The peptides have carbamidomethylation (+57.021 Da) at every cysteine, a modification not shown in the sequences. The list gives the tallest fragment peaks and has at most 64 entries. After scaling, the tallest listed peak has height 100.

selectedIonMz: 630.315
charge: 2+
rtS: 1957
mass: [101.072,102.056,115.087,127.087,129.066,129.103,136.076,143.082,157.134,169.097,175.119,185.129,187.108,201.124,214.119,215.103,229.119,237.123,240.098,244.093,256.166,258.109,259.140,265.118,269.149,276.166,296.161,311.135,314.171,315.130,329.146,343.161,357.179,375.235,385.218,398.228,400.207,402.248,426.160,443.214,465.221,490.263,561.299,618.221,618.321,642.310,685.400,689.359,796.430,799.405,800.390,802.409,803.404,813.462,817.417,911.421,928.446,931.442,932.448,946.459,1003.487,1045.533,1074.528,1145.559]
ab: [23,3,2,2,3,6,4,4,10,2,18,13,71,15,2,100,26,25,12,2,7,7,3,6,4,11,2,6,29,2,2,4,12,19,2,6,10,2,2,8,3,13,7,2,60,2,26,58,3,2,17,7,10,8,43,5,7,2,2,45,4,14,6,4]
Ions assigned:
175.119  y1 +R
276.166  y2 +T
375.235  y3 +V
490.263  y4 +D
561.299  y5 +A
618.321  y6 +G
689.359  y7 +A
817.417  y8 +Q
946.459  y9 +E
1045.533  y10 +V
215.103  b2 +DV
314.171  b3 +V
443.214  b4 +E
642.310  b6 +QA
259.140  y2-17
799.405  y8-18
800.390  y8-17
400.207  y8-18^2+
928.446  y9-18
465.221  y9-17^2+
296.161  b3-18
187.108  a2
129.066  int(AG)
201.124  int(VT)
229.119  int(VE)
240.098  int(EQ-18)
244.093  int(GAD)
258.109  int(EQ)
311.135  int(EQA-18)
315.130  int(AGAD)
329.146  int(EQA)
343.161  int(GADV)
357.179  int(VEQ)
101.072  immonium Q
102.056  immonium E
Candidate: DVVEQAGADVTR
Posterior probability: 0.99
Also possible: nothing close
Molecular formula: C51H86N16O21
Explained intensity: 79%
Backbone bonds with an ion: 10 of 11
Source protein: Arginine--tRNA ligase (argS, A1B373)
Measured neutral mass: 1258.615 Da
Residues whose order the peaks leave open: D1-V2

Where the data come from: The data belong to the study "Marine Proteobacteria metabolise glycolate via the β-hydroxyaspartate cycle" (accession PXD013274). The sample was obtained from Paracoccus denitrificans PD1222. Recorded for this sample: strain: PD1222; material: cells; time: mid-exponential phase; extract: SDS lysate, tryptic peptides (SP3). Peptides were generated by digestion with trypsin. The instrument in this experiment was Q Exactive.